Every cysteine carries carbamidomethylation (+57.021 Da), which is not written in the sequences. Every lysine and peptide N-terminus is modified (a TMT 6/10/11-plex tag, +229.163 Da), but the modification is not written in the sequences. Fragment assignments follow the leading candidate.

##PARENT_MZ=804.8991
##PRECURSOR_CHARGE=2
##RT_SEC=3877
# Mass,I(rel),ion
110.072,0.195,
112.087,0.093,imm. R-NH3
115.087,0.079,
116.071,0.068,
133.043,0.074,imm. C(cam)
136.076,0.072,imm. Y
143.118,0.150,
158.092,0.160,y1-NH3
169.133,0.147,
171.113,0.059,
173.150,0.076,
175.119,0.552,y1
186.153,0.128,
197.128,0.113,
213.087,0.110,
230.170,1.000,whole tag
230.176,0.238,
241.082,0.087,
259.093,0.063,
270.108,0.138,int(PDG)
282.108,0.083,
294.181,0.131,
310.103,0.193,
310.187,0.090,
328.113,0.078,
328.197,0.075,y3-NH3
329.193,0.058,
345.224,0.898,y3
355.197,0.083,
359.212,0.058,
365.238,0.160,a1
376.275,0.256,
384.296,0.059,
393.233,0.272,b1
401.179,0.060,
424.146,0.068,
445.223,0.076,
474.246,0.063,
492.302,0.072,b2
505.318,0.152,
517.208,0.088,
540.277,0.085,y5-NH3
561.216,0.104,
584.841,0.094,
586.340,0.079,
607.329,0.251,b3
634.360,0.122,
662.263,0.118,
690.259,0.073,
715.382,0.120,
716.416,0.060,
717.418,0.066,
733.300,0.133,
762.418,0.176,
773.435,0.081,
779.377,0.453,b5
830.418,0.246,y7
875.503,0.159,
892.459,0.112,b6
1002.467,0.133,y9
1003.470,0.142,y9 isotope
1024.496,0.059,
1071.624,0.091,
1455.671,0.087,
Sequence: YVDGDLCPDGIR (confident)
Mods: only the fixed ones | Monoisotopic mass: 1607.7816 Da | Explained intensity: 51% | Bonds covered: 7 of 11 | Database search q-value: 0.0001 | Neutral mass: 1607.784 Da

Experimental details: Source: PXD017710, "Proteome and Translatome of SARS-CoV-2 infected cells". Source organism: Homo sapiens. Experimental condition: run type: fraction series; material: cells; fraction: 1. Digestion of the proteins employed trypsin. The mass spectrometer used was Q Exactive HF, with HCD as the fragmentation method.